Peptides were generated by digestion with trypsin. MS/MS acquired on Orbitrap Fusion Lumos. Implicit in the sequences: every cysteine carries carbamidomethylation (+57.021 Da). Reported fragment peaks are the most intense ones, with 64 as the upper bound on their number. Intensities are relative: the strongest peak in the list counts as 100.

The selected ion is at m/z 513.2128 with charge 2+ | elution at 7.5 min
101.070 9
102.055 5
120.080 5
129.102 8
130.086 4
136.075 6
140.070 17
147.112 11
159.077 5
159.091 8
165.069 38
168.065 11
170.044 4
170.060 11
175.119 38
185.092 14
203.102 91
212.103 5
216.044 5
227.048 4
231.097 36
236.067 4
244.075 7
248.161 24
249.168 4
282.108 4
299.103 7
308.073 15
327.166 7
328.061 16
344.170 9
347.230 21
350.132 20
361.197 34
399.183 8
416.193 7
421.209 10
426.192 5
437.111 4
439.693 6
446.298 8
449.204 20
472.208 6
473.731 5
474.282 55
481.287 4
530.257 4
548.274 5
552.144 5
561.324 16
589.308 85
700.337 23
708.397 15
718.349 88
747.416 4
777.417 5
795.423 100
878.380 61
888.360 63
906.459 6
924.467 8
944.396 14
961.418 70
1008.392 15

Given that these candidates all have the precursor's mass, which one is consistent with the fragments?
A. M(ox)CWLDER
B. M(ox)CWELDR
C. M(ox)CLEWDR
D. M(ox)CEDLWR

D fits best.

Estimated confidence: almost certain, 99%
Fragment annotation: 102.055 -> imm. E; 159.091 -> imm. W; 175.119 -> y1+; 244.075 -> b2-CH4SO+; 308.073 -> b2+; 344.170 -> y2-NH3+; 361.197 -> y2+; 437.111 -> b3+; 439.693 -> y6++; 474.282 -> y3+; 552.144 -> b4+; 589.308 -> y4+; 700.337 -> y5-H2O+; 718.349 -> y5+; 878.380 -> y6+